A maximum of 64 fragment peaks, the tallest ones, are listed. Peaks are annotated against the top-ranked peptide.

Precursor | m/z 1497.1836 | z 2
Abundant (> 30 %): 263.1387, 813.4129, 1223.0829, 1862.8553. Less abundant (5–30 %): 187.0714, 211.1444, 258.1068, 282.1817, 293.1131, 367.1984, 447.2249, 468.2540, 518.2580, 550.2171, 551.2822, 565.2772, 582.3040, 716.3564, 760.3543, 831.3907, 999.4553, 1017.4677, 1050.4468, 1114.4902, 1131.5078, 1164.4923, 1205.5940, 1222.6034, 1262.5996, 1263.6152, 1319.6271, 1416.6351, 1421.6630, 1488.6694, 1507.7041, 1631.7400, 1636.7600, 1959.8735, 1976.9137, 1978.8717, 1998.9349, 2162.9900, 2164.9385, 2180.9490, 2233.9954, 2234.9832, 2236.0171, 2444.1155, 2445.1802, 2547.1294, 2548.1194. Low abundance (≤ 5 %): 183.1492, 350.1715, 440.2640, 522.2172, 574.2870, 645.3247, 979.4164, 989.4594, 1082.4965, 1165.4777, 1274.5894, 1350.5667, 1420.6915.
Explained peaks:
internal-PL-CO: 183.1492
b2: 187.0714
internal-PL: 211.1444
b3: 258.1068
y2: 263.1387
internal-PLA: 282.1817
internal-YE: 293.1131
y3: 350.1715
internal-APPT: 367.1984
y4: 447.2249
y5: 518.2580
a5: 522.2172
b5: 550.2171
internal-PPTAPS: 551.2822
internal-PLAWN: 582.3040
y7: 716.3564
b7: 760.3543
y8: 813.4129
b8: 831.3907
b9-H2O: 999.4553
b9: 1017.4677
b10-NH3: 1114.4902
b10: 1131.5078
y12: 1205.5940
y24++: 1222.6034
y13: 1262.5996
y14: 1319.6271
y15: 1420.6915
prec-NH3++: 1488.6694
y16: 1507.7041
y17: 1636.7600
y19: 1862.8553
y20-NH3: 1959.8735
y20: 1976.9137
y21: 2162.9900
b21: 2180.9490
y22: 2233.9954
y22 iso1: 2234.9832
y24: 2444.1155
b25: 2547.1294
b25 iso1: 2548.1194
Matches:
#1 GEAYEPLAWNPEESTGGPHSAPPTAPSPF (0.99)
Formula: C135H189N33O45; Matched intensity: 75%; Backbone bonds with an ion: 19 of 28; Measured neutral mass: 2992.353 Da; Order not shown by the fragments: G1-E2, Y4-E5, P6-L7, P11-E12, P18-A21, P23-T24, P28-F29

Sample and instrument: The sample was obtained from Homo sapiens. Recorded for this sample: strain: HEK293T; material: virus-like particles; genotype: GAG-A20 (TNFAIP3) bait. These are HCD spectra.